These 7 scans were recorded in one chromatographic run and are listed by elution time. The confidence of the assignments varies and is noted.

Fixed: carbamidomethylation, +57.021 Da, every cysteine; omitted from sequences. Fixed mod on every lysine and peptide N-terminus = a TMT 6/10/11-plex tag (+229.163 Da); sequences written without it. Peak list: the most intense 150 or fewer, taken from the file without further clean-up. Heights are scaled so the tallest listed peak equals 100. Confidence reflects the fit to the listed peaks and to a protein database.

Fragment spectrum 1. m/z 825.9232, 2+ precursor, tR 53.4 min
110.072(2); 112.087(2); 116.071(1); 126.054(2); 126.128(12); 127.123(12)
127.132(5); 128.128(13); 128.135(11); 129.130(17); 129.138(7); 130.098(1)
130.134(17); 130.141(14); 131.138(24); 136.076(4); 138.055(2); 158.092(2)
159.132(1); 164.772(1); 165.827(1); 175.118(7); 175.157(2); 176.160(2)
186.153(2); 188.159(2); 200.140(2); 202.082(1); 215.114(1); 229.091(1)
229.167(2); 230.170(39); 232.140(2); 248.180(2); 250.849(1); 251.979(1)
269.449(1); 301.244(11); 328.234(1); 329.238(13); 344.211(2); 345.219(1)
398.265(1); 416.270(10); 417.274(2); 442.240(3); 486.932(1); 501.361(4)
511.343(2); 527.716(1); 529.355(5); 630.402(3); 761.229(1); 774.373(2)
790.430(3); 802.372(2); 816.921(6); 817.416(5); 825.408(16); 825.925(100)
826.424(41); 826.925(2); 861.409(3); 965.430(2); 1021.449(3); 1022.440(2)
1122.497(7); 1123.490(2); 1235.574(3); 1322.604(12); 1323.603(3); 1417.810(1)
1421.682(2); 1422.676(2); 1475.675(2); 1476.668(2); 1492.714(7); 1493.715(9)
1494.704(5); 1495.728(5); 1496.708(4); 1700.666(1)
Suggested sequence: VSITCSGRSNNIGG (85%)
Mods: only the fixed ones
Calculated monoisotopic mass: 1649.8358 Da
Bond coverage: 6 of 13
Precursor neutral mass: 1649.832 Da
What each peak is: imm. R-NH3 112.09 | reporter 126.13 | reporter 127.12 | reporter 127.13 | reporter 128.13 | reporter 128.14 | reporter 129.13 | reporter 129.14 | reporter 130.13 | reporter 130.14 | reporter 131.14 | tag ion 230.17 | a1 301.24 | b1 329.24 | b2-H2O 398.27 | b2 416.27 | b2 iso1 417.27 | a3 501.36 | b3-H2O 511.34 | b3 529.36 | b4 630.40 | y8 774.37 | b5 790.43 | p-H2O(2+) 816.92 | p-H2O(2+) iso1 817.42 | p(2+) 825.93 | p(2+) iso1 826.42 | p(2+) iso2 826.93 | y9 861.41 | y10 1021.45 | y11 1122.50 | y12 1235.57 | y13 1322.60 | y13 iso1 1323.60

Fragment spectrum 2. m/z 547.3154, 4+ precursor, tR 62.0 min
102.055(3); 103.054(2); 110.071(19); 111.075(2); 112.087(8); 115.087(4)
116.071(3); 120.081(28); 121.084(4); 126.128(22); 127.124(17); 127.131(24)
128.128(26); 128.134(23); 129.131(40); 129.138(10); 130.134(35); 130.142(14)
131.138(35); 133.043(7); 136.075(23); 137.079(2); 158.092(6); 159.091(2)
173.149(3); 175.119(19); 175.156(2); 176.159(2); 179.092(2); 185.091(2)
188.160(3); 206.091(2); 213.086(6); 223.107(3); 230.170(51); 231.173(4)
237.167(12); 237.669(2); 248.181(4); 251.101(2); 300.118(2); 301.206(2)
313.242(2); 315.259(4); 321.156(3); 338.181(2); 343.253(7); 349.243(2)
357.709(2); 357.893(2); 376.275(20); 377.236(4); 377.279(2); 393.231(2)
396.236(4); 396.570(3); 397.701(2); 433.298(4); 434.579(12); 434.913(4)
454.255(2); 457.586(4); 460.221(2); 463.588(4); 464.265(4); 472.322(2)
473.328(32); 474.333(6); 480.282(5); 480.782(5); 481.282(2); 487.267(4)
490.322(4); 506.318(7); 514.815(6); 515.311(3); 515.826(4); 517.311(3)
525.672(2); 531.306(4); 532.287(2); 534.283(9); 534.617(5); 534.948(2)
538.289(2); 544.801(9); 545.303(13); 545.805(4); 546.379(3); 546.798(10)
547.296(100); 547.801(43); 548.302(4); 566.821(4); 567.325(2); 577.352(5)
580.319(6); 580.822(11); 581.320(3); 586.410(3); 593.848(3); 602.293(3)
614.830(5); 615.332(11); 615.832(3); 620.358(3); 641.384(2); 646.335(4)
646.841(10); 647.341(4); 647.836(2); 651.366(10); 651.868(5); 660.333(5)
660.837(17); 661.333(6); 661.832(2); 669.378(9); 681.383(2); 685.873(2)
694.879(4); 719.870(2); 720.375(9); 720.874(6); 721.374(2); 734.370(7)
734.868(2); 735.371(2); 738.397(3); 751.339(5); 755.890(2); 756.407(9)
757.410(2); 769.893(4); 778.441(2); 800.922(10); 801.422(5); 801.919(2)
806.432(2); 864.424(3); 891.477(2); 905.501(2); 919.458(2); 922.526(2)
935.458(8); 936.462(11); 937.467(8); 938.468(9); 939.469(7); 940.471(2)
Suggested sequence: FLSHKDDSPDLPK (99%)
Mods: only the fixed ones
Calculated monoisotopic mass: 2185.2352 Da
Bond coverage: 11 of 12
Precursor neutral mass: 2185.232 Da
What each peak is: imm. H 110.07 | imm. H iso1 111.08 | imm. F 120.08 | imm. F iso1 121.08 | reporter 126.13 | reporter 127.12 | reporter 127.13 | reporter 128.13 | reporter 128.13 | reporter 129.13 | reporter 129.14 | reporter 130.13 | reporter 130.14 | reporter 131.14 | tag ion 230.17 | tag ion iso1 231.17 | y2(2+) 237.17 | y2(2+) iso1 237.67 | internal DSP 300.12 | internal LSH 338.18 | a1 349.24 | b4(2+) 357.71 | b5(3+) 357.89 | y1 376.28 | b1 377.24 | y1 iso1 377.28 | b6(3+) 396.24 | b6(3+) iso1 396.57 | b7(3+) 434.58 | b7(3+) iso1 434.91 | b8(3+) 463.59 | y2 473.33 | y2 iso1 474.33 | b2 490.32 | b10(3+) 534.28 | b10(3+) iso1 534.62 | b10(3+) iso2 534.95 | b3 577.35 | y3 586.41 | b6(2+) 593.85 | b7(2+) 651.37 | b7(2+) iso1 651.87 | b8-H2O(2+) 685.87 | b8(2+) 694.88 | b10(2+) 800.92 | b10(2+) iso1 801.42 | b10(2+) iso2 801.92 | y12(2+) 905.50

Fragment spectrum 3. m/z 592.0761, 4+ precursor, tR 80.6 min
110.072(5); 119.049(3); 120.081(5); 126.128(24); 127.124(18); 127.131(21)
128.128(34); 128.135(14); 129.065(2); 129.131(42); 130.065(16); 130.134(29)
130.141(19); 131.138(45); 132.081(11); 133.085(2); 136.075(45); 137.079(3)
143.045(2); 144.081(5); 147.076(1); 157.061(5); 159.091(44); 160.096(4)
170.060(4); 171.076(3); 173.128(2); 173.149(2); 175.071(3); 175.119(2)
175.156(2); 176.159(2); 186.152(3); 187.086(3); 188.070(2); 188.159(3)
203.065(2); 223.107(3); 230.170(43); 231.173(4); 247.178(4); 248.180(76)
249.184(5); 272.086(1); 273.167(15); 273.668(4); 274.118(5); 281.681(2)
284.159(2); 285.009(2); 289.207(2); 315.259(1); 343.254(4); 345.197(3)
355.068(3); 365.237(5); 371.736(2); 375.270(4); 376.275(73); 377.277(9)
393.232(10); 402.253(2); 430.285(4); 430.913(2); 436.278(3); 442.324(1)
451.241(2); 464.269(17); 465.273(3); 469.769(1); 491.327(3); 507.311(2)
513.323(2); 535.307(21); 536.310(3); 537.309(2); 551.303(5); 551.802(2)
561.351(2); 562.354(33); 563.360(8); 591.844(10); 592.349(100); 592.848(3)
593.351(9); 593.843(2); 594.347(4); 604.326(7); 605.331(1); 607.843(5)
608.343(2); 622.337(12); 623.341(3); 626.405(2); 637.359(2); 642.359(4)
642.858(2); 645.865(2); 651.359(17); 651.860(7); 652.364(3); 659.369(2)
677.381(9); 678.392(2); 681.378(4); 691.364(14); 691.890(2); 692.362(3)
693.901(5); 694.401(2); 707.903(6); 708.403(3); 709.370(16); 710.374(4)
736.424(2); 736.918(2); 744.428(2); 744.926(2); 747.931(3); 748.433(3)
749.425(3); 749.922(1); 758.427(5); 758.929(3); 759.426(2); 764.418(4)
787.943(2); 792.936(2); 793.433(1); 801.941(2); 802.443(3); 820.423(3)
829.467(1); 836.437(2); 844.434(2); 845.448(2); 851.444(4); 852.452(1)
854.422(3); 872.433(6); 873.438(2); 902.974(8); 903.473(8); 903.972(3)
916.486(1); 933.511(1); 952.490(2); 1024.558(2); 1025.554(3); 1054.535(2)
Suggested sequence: not identified
Precursor neutral mass: 2364.275 Da

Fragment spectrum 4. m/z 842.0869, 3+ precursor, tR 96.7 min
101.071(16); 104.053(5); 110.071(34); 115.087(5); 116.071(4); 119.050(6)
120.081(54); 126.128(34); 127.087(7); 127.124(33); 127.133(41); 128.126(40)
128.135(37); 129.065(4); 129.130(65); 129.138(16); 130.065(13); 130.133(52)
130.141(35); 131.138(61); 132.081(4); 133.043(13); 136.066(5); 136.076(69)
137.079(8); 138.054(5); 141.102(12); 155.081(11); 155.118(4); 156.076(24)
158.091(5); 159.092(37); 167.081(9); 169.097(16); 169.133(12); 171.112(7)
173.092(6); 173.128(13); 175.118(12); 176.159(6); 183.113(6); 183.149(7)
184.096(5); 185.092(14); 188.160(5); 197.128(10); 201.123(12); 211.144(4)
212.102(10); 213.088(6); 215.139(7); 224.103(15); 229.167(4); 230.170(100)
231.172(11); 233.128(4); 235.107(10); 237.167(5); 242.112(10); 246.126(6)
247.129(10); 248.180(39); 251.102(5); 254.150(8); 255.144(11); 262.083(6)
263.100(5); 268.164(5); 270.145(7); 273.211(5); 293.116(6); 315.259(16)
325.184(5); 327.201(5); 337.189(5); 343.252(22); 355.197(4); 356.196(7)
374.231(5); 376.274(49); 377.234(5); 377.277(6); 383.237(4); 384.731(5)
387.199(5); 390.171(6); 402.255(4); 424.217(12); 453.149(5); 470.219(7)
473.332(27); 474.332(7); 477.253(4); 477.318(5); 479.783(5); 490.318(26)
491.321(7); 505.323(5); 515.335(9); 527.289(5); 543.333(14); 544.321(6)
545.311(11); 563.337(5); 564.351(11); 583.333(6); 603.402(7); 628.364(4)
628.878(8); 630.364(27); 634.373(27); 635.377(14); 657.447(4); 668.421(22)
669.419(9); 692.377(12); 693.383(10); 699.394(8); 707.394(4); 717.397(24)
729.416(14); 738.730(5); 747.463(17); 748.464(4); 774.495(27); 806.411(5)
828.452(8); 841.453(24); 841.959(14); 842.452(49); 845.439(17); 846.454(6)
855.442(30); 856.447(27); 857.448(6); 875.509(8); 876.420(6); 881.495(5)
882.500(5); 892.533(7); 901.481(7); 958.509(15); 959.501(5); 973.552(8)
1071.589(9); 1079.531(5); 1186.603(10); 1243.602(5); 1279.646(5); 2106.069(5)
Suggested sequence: TALDSPSGIDFSDITANSFTVH (95%)
Mods: only the fixed ones
Calculated monoisotopic mass: 2523.2332 Da
Bond coverage: 12 of 21
Precursor neutral mass: 2523.239 Da
What each peak is: imm. H 110.07 | imm. F 120.08 | reporter 126.13 | reporter 127.12 | reporter 127.13 | reporter 128.13 | reporter 128.14 | reporter 129.13 | reporter 129.14 | reporter 130.13 | reporter 130.14 | reporter 131.14 | y1 156.08 | tag ion 230.17 | tag ion iso1 231.17 | y2 255.14 | y3 356.20 | b2 402.26 | b3 515.34 | b4 630.36 | b5-H2O 699.39 | b5 717.40 | y8 876.42 | b7 901.48 | b8 958.51 | b9 1071.59 | b10 1186.60

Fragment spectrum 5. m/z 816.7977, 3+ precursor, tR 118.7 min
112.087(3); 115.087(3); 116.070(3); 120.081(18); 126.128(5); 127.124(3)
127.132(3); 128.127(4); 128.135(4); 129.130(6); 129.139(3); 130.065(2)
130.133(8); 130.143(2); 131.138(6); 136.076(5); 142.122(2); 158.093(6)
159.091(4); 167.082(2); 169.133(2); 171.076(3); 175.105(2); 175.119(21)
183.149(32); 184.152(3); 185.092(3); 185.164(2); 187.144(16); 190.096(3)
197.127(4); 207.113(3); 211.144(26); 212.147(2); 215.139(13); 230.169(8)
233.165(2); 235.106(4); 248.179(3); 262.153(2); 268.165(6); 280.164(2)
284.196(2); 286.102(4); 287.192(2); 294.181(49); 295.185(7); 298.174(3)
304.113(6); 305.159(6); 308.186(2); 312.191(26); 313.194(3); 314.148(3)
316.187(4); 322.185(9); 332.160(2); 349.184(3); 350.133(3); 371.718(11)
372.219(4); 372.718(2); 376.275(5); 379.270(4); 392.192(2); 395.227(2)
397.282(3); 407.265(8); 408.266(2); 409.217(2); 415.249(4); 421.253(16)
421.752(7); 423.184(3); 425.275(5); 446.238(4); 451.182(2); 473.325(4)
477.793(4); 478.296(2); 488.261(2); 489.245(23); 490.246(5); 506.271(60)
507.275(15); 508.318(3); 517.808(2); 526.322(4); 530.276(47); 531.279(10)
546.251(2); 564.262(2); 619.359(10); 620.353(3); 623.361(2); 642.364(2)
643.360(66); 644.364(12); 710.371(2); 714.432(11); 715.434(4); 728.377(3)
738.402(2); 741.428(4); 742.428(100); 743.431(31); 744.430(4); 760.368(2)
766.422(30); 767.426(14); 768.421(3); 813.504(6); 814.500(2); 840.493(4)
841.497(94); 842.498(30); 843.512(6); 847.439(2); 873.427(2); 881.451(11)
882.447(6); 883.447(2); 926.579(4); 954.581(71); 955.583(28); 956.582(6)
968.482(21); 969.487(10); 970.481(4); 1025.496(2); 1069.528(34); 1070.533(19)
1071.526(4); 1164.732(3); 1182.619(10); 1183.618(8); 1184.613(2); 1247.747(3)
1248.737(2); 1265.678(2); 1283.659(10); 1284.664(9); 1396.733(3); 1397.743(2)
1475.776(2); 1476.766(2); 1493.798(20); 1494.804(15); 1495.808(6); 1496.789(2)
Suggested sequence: not identified
Precursor neutral mass: 2447.371 Da

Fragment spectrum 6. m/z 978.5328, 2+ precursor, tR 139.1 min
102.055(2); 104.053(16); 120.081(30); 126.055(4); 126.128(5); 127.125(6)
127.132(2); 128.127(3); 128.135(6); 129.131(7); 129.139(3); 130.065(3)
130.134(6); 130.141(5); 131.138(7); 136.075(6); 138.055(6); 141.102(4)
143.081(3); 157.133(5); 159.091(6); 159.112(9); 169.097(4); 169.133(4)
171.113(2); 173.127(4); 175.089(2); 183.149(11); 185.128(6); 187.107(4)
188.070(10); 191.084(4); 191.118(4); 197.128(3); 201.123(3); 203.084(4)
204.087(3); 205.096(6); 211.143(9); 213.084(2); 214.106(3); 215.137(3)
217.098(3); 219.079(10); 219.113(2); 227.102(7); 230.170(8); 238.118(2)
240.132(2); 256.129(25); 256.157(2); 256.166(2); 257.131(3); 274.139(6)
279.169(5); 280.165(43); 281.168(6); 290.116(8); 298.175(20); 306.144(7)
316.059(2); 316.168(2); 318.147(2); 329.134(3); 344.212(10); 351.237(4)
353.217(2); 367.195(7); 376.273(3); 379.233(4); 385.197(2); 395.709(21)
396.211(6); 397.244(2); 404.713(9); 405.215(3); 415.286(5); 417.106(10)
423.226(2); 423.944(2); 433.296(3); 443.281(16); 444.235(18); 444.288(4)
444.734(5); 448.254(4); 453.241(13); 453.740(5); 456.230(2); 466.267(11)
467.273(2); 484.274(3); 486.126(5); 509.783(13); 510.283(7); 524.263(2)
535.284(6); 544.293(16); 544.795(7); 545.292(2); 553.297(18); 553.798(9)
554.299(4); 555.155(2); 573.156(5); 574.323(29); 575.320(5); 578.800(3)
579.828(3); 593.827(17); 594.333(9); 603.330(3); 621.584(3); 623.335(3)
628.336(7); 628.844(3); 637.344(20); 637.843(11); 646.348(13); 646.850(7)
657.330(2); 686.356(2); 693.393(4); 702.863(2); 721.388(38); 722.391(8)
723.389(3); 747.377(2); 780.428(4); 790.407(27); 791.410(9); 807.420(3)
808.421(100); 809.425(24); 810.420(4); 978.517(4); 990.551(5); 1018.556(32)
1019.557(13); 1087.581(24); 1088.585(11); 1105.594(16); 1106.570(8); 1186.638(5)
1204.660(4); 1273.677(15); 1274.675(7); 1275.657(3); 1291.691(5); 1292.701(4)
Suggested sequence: NVMFSPLSVSMALAFL (99%)
Mods: only the fixed ones
Calculated monoisotopic mass: 1955.0463 Da
Bond coverage: 10 of 15
Precursor neutral mass: 1955.051 Da
What each peak is: imm. M 104.05 | imm. F 120.08 | reporter 126.13 | reporter 127.13 | reporter 127.13 | reporter 128.13 | reporter 128.14 | reporter 129.13 | reporter 129.14 | reporter 130.13 | reporter 130.14 | reporter 131.14 | internal AL-CO 157.13 | internal SV-CO 159.11 | internal SV-H2O 169.10 | internal LS-CO 173.13 | internal MA-CO 175.09 | internal PL-CO 183.15 | internal AL 185.13 | internal SV 187.11 | internal SM-CO 191.08 | internal AF-CO 191.12 | internal LS 201.12 | internal MA 203.08 | internal PL 211.14 | internal SM 219.08 | internal AF 219.11 | tag ion 230.17 | internal SVS-H2O 256.13 | internal ALA 256.17 | internal SVS-H2O iso1 257.13 | internal SVS 274.14 | y2 279.17 | internal SPL-H2O 280.17 | internal SPL-H2O iso1 281.17 | internal SMA 290.12 | internal SPL 298.18 | internal MAL 316.17 | internal VSM 318.15 | b1 344.21 | internal PLSV 397.24 | a2 415.29 | b2 443.28 | b2 iso1 444.29 | internal PLSVS 484.27 | b3 574.32 | a4 693.39 | b4 721.39 | b4 iso1 722.39 | b4 iso2 723.39 | a5 780.43 | b5-H2O 790.41 | b5-H2O iso1 791.41 | b5 808.42 | b5 iso1 809.43 | b7 1018.56 | b7 iso1 1019.56 | b8-H2O 1087.58 | b8-H2O iso1 1088.59 | b8 1105.59 | b9-H2O 1186.64 | b9 1204.66 | b10-H2O 1273.68 | b10-H2O iso1 1274.68 | b10 1291.69 | b10 iso1 1292.70

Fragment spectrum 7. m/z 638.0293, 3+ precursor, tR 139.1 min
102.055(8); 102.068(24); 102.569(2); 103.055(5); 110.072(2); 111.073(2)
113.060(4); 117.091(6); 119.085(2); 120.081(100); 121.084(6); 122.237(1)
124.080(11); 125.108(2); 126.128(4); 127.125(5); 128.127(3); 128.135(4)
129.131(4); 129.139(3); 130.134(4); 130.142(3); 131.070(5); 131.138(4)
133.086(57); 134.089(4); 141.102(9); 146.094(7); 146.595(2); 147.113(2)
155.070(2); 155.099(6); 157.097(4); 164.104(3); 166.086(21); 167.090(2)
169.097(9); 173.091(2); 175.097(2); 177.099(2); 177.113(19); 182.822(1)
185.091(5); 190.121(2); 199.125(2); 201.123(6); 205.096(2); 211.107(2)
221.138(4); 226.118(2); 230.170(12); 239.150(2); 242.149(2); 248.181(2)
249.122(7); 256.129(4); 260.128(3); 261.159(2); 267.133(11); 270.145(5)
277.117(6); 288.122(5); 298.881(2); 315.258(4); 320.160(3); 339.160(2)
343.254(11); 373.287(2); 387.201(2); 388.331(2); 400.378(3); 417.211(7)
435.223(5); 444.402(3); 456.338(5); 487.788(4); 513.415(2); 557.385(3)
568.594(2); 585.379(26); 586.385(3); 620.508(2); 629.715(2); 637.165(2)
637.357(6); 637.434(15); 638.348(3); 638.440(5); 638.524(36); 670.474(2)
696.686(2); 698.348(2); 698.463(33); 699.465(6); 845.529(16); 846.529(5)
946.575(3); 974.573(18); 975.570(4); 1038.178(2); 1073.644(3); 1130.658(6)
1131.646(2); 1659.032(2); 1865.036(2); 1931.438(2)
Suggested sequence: IIELFEVGFLSPATF (99%)
Mods: only the fixed ones
Calculated monoisotopic mass: 1911.0596 Da
Bond coverage: 11 of 14
Precursor neutral mass: 1911.066 Da
What each peak is: imm. E 102.06 | imm. F 120.08 | imm. F iso1 121.08 | reporter 126.13 | reporter 127.13 | reporter 128.13 | reporter 128.14 | reporter 129.13 | reporter 129.14 | reporter 130.13 | reporter 130.14 | reporter 131.14 | internal PA-CO 141.10 | internal VG 157.10 | y1 166.09 | y1 iso1 167.09 | internal PA 169.10 | internal AT 173.09 | internal SP 185.09 | internal LS 201.12 | internal GF 205.10 | tag ion 230.17 | y2-H2O 249.12 | internal SPA 256.13 | internal LF 261.16 | y2 267.13 | internal PAT 270.15 | internal FE 277.12 | a1 315.26 | y3-H2O 320.16 | b1 343.25 | y4-H2O 417.21 | y4 435.22 | b2 456.34 | a3 557.39 | b3 585.38 | b3 iso1 586.39 | b4 698.46 | b4 iso1 699.47 | b5 845.53 | b5 iso1 846.53 | a6 946.58 | b6 974.57 | b6 iso1 975.57 | b7 1073.64 | b8 1130.66

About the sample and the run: Sample origin: Bos taurus. The study asks how the plasma proteome of dairy cows changes during the transition from late pregnancy to early lactation, and whether it differs between over-conditioned (high body condition score) and normal cows. Plasma from 5 cows per group at days -49, +7 and +21 relative to calving was measured by TMT 10plex quantitative proteomics, with a pooled internal standard in each plex. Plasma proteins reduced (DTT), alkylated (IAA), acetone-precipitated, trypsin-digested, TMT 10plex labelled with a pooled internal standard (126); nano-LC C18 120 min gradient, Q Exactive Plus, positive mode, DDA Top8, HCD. Sample details: strain: Holstein; material: blood plasma. Digestion was done with trypsin. Data acquired on Q Exactive Plus.